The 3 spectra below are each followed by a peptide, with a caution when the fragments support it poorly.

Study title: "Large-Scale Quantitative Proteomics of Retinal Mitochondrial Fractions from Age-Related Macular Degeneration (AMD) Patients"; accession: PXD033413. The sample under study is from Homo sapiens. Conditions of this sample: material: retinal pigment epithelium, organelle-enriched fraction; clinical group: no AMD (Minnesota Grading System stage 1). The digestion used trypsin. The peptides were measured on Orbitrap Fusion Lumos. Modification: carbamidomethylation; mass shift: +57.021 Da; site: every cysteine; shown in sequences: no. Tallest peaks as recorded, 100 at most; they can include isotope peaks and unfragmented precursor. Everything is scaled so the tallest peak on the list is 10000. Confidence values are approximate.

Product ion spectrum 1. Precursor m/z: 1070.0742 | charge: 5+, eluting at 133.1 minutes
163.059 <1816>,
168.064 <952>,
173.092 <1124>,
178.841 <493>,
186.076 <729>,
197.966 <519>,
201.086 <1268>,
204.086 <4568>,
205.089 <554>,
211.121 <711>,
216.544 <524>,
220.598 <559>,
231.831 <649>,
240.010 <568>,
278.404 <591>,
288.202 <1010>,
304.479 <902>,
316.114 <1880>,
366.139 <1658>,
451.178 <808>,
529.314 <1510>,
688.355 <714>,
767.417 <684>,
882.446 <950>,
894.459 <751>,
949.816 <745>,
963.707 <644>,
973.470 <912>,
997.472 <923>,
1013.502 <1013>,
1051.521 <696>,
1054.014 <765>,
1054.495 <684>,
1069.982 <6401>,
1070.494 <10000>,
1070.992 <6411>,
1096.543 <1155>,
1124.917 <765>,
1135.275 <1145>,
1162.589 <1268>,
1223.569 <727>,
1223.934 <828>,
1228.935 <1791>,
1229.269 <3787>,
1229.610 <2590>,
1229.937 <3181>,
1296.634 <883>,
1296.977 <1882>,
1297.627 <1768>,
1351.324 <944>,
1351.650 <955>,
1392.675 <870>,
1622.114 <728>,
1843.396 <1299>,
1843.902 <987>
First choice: AEDYGPVEVISHWHPN(+1864.63)ITINIVDDHTPWVK (prob. 0.90)
Ion assignments:
529.314,y4
767.417,y6
882.446,y7
997.472,y8
1096.543,y9
201.086,b2
316.114,b3
173.092,a2
168.064,HexNAc-2H2O
186.076,HexNAc-H2O
204.086,HexNAc
366.139,HexHexNAc
1228.935,Y1³⁺
1296.634,Y2³⁺
205.089,HexNAc+i
1229.269,Y1³⁺+i
1229.610,Y1³⁺+2i
1229.937,Y1³⁺+3i
1296.977,Y2³⁺+i

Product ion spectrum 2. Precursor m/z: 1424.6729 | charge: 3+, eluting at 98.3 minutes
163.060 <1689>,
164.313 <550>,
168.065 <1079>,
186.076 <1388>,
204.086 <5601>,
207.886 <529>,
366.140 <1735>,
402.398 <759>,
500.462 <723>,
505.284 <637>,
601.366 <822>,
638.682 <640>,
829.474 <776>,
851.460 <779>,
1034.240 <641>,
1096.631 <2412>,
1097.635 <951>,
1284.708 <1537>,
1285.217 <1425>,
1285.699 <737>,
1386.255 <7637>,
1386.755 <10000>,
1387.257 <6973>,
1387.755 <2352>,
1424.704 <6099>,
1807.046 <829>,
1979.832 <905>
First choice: no confident match

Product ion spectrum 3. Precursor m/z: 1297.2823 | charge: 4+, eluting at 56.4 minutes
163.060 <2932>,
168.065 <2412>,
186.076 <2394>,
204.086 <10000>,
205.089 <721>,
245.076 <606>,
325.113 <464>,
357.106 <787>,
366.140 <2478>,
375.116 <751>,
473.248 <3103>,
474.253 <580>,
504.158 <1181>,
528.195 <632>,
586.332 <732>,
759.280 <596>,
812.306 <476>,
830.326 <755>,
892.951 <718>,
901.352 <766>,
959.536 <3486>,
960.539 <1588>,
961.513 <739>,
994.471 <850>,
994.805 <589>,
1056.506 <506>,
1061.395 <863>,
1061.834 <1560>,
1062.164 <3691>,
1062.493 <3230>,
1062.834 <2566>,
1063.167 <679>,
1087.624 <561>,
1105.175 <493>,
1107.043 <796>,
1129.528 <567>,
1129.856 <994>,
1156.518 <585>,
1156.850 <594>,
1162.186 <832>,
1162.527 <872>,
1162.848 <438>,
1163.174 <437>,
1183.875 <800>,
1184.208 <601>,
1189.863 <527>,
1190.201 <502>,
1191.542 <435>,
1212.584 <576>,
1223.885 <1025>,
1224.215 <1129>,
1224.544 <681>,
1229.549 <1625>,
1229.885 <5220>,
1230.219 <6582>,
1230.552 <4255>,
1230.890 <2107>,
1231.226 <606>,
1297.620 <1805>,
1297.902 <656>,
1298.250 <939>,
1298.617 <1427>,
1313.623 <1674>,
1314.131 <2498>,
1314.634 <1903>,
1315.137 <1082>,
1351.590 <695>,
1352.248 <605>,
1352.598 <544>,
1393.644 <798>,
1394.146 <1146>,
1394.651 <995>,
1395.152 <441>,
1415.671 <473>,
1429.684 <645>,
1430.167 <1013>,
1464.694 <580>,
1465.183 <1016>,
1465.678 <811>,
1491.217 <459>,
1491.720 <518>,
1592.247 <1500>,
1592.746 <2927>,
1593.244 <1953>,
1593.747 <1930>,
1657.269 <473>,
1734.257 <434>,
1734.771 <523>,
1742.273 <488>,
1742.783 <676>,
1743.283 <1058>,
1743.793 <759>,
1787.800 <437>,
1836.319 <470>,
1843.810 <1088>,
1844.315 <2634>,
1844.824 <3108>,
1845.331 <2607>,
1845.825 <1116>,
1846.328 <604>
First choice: DGSDEPGTAACPN(+1702.58)GSFHCTNTGYKPLYIPSNR (prob. 0.90)
Ion assignments:
473.248,y4
586.332,y5
959.536,y8
1087.624,y9
375.116,b4
504.158,b5
759.280,b8
830.326,b9
901.352,b10
1061.395,b11
357.106,b4-H2O
812.306,b9-H2O
168.065,HexNAc-2H2O
186.076,HexNAc-H2O
204.086,HexNAc
366.140,HexHexNAc
528.195,Hex2HexNAc
1229.549,Y1³⁺
1742.273,Y0²⁺
1843.810,Y1²⁺
245.076,int. DE
205.089,HexNAc+i
474.253,y4+i
960.539,y8+i
1229.885,Y1³⁺+i
1230.219,Y1³⁺+2i
1230.552,Y1³⁺+3i
1742.783,Y0²⁺+i
1743.283,Y0²⁺+2i
1743.793,Y0²⁺+3i
1844.315,Y1²⁺+i
1844.824,Y1²⁺+2i
1845.331,Y1²⁺+3i